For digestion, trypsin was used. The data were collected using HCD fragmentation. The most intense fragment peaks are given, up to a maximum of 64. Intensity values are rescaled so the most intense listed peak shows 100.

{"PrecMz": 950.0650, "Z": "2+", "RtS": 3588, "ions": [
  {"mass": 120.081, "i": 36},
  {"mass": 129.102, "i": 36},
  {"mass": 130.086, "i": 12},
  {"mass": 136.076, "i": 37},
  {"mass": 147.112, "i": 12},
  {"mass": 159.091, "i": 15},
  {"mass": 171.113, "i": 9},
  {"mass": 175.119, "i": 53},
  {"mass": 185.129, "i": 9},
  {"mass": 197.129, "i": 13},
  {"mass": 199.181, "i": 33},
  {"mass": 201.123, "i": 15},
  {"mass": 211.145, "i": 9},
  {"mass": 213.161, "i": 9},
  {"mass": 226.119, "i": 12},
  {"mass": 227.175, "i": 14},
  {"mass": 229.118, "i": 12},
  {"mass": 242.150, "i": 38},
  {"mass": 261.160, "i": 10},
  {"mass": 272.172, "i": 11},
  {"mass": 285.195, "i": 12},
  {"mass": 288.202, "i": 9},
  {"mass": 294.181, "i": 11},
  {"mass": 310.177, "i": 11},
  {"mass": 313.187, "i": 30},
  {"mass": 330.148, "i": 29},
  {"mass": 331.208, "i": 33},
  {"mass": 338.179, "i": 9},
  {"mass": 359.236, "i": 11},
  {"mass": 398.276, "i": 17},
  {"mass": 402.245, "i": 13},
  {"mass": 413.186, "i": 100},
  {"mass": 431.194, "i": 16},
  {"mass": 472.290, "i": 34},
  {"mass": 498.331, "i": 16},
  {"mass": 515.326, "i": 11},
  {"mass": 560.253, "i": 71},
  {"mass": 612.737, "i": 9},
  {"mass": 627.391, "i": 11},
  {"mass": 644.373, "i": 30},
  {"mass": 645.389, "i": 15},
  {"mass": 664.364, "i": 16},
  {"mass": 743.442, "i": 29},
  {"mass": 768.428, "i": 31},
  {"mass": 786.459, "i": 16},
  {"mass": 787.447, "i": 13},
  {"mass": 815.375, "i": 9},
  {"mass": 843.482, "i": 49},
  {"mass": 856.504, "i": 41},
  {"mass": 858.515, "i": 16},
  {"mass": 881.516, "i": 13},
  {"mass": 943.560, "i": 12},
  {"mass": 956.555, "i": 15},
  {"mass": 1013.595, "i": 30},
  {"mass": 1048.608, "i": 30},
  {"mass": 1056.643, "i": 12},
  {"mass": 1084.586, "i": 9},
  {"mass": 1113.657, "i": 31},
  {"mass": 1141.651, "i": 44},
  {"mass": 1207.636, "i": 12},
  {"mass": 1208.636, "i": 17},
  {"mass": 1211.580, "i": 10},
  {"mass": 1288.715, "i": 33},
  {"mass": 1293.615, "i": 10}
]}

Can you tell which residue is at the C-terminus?
R, that is, arginine.

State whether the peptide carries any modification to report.
No, none.

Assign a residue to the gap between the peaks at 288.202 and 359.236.
Observed 71.034, residue mass 71.037, matched to alanine (A).

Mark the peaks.
175.119: y1 | 288.202: y2 | 359.236: y3 | 786.459: y7 | 843.482: y8 | 956.555: y9 | 1013.595: y10 | 1141.651: y12 | 1288.715: y13 | 227.175: b2 | 498.331: b5 | 943.560: b10 | 1056.643: b11 | 1113.657: b12 | 199.181: a2 | 242.150: int AGL | 120.081: Imm-F | 159.091: Imm-W

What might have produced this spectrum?
LLITGLFGAGLGGAWLALR [0.99]

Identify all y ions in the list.
y1, y2, y3, y7, y8, y9, y10, y12 and y13.

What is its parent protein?
Protein SCO2 homolog, mitochondrial (SCO2, O43819), residues 61 to 79.

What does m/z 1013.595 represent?
Ion: y10. m/z: 1013.595. Corresponds to the last 10 residues (GLGGAWLALR), charge 1+.